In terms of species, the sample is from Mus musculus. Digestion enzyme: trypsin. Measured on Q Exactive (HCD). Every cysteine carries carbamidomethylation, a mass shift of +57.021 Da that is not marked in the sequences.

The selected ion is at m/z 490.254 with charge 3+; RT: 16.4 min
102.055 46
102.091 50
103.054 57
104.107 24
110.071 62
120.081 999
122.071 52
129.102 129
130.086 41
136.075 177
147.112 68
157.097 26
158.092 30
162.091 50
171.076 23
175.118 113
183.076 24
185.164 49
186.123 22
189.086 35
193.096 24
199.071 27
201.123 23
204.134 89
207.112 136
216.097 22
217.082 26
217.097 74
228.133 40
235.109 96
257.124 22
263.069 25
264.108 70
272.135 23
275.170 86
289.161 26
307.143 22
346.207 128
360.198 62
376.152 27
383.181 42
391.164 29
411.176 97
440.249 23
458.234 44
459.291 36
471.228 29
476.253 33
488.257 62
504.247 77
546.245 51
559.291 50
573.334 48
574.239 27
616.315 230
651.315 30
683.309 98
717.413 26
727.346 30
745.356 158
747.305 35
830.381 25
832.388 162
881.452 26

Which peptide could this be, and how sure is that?
1) KN(deam)M(ox)LFSGTNIAAGK [0.98]

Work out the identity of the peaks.
120.081: imm. F | 129.102: y1-H2O | 130.086: y1-NH3 | 147.112: y1 | 186.123: y2-H2O | 204.134: y2 | 275.170: y3 | 346.207: y4 | 360.198: y11^3+ | 376.152: int N(deam)M(ox)L | 391.164: b3 | 440.249: b4-CH4SO | 459.291: y5 | 476.253: a4 | 504.247: b4 | 573.334: y6 | 651.315: b5